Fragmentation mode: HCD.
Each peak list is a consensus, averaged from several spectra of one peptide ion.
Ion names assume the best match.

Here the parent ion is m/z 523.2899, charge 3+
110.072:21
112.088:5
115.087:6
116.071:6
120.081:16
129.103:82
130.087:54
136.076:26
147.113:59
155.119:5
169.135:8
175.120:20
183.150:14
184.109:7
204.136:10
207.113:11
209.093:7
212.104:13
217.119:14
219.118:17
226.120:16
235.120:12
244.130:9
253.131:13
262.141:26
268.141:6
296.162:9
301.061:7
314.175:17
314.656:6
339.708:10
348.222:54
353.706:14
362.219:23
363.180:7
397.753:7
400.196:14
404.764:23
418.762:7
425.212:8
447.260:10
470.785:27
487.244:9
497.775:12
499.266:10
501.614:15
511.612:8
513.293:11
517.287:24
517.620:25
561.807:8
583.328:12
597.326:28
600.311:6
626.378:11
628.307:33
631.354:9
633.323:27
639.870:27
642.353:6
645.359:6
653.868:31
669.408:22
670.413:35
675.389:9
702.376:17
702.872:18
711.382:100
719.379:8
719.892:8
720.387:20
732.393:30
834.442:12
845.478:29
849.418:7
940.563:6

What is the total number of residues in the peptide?
It contains 13 residues.

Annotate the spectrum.
147.113	y1 +K
262.141	y2 +D
940.563	y8
470.785	y8 2+
642.353	y11 2+ +DVE
400.196	b3 +QRD
499.266	b4 +V
628.307	b5 +E
314.656	b5 2+
363.180	b6 2+ +P
497.775	b8 2+ +IR
561.807	b9 2+ +Q
597.326	b10 2+ +A
653.868	b11 2+ +L
711.382	b12 2+ +D
129.103	y1-H2O
130.087	y1-NH3
244.130	y2-H2O
268.141	b2-NH3
645.359	b11-NH3 2+
702.376	b12-H2O 2+
702.872	b12-NH3 2+
600.311	a5
517.287	prec-H2O 3+
517.620	prec-NH3 3+
112.088	R-NH3 immonium

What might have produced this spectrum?
QRDVEPIRQALDK
Assignment confidence: secure

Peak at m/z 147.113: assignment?
The m/z 147.113 peak is y1, meaning the last residue (K), charge 1+.

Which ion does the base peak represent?
m/z 711.382 corresponds to b12 2+, i.e. the first 12 residues (QRDVEPIRQALD), charge 2+.

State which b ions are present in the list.
b3, b4, b5, b6, b8, b9, b10, b11 and b12.